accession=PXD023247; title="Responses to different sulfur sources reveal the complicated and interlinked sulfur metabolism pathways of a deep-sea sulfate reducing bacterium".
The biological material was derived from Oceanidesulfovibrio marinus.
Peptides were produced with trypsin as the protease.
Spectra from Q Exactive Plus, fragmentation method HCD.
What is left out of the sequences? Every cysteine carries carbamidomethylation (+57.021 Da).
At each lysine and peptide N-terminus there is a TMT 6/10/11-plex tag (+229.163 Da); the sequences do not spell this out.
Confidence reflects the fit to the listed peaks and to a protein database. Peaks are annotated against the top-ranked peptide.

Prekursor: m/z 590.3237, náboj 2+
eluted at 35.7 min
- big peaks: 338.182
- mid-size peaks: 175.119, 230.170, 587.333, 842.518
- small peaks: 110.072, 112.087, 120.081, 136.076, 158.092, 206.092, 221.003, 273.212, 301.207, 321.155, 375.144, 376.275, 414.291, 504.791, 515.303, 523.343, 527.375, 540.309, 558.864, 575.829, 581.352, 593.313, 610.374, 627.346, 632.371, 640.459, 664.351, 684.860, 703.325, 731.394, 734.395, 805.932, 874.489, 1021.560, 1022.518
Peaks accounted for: 112.09 Imm-R-NH3, 120.08 Imm-F, 158.09 y1-NH3, 175.12 y1, 230.17 tag ion, 587.33 y5, 593.31 b3, 664.35 b4, 874.49 b6
Best candidate: FTN(+0.98)APLMR 98%
Elemental formula: C50[13C]4H87N12[15N]O14S
Share of listed intensity explained: 26%
From protein: Uncharacterized protein (DQK91_10590, A0A6P1ZGX4)
Species: Oceanidesulfovibrio marinus
Measured neutral mass: 1178.633 Da
Residues whose order the peaks leave open: F1-N3, P5-L6